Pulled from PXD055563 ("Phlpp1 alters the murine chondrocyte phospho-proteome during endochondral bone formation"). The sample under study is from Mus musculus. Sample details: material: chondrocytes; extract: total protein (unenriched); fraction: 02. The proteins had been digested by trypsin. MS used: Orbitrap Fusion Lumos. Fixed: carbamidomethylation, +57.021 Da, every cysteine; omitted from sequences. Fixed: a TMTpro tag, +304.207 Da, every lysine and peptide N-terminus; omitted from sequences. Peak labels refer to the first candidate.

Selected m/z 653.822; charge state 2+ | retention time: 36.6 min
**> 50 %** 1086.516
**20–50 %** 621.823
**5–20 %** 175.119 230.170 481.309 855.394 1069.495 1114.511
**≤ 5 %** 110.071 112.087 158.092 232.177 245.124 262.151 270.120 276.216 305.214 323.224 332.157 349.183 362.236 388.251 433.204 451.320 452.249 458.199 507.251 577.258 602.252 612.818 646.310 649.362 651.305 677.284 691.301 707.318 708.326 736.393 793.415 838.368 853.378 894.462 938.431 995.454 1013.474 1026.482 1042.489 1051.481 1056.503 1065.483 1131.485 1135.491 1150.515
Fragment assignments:
m/z 175.119: y1 +R
m/z 262.151: y2 +S
m/z 349.183: y3 +S
m/z 507.251: y5 +GT
m/z 651.305: y7 +GS
m/z 708.326: y8 +G
m/z 855.394: y9 +F
m/z 452.249: b1 +M(ox)
m/z 158.092: y1-NH3
m/z 245.124: y2-NH3
m/z 332.157: y3-NH3
m/z 433.204: y4-NH3
m/z 577.258: y6-NH3
m/z 691.301: y8-NH3
m/z 838.368: y9-NH3
m/z 649.362: b4-CH4SO
m/z 736.393: b5-CH4SO
m/z 793.415: b6-CH4SO
m/z 894.462: b7-CH4SO
m/z 1114.511: b9-H2O
m/z 621.823: precursor-CH4SO²⁺
m/z 112.087: immonium R-NH3
m/z 305.214: whole tag
Candidates: {"M(ox)FGGSGTSSR": "99%"}
Monoisotopic mass: 1305.6308 Da; Explained intensity: 34%; Bond coverage: 7 of 9; Taxon: Mus musculus